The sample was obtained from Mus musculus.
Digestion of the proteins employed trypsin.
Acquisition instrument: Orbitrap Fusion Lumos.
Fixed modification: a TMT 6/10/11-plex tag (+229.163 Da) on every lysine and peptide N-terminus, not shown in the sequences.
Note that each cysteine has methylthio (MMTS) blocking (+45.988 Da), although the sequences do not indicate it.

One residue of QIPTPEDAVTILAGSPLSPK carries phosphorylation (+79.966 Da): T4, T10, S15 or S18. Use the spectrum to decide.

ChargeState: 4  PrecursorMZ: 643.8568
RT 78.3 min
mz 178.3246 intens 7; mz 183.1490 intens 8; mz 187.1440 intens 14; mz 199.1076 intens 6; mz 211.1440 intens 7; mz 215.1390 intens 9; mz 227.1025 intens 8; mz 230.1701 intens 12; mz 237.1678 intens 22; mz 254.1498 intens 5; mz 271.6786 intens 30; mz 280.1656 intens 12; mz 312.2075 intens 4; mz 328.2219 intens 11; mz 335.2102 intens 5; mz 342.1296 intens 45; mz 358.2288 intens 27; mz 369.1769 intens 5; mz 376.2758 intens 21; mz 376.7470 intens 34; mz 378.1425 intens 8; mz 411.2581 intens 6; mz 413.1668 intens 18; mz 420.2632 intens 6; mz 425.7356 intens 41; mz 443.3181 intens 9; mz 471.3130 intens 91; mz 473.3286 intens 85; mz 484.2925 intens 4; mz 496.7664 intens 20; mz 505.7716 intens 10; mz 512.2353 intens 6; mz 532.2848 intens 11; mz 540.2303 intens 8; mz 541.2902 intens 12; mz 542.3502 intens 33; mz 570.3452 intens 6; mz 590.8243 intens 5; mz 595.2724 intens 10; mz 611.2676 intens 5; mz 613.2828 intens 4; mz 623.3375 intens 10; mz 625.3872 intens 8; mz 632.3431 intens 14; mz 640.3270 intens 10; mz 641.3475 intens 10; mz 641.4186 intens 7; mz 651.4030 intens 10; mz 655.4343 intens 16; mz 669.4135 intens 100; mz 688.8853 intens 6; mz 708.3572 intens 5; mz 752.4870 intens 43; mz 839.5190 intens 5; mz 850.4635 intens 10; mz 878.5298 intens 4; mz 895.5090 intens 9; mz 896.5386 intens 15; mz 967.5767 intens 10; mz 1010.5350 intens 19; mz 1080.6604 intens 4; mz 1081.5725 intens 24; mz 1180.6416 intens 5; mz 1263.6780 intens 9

Putting the modification on S18 matches y5++ at 425.7356, y3 at 640.3270 and y5 at 850.4635; putting it on S15 does not. ion(s): y5++ at 425.7356, y3 at 640.3270 and y5 at 850.4635 | fits: S18 | does not fit: T10. The assignment to S18 agrees with y5++ at 425.7356, b4 at 669.4135 and b8 at 1081.5725, while the assignment to T4 does not. Modified at S18: QIPTPEDAVTILAGSPLS(+79.97)PK.

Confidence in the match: very strong
Annotated peaks:
183.1490 → int(IP-CO)
187.1440 → int(TI-CO)
199.1076 → int(PT)
211.1440 → int(IP)
215.1390 → int(TI)
227.1025 → int(PE)
230.1701 → intact tag
237.1678 → y2++
271.6786 → y3-H3PO4++
328.2219 → y4-H3PO4++
342.1296 → int(PED)
358.2288 → b1
376.2758 → y1
376.7470 → y5-H3PO4++
378.1425 → int(PLS(+79.97))
413.1668 → int(PEDA)
420.2632 → y6-H3PO4++
425.7356 → y5++
443.3181 → a2
471.3130 → b2
473.3286 → y2
484.2925 → y8-H3PO4++
512.2353 → int(PEDAV)
540.2303 → int(PTPED)
542.3502 → y3-H3PO4
611.2676 → int(PTPEDA)
613.2828 → int(PEDAVT)
640.3270 → y3
641.4186 → a4
651.4030 → b4-H2O
655.4343 → y4-H3PO4
669.4135 → b4
752.4870 → y5-H3PO4
839.5190 → y6-H3PO4
850.4635 → y5
895.5090 → b6
896.5386 → y7-H3PO4
967.5767 → y8-H3PO4
1010.5350 → b7
1080.6604 → y9-H3PO4
1081.5725 → b8
1180.6416 → b9
1263.6780 → b10-H2O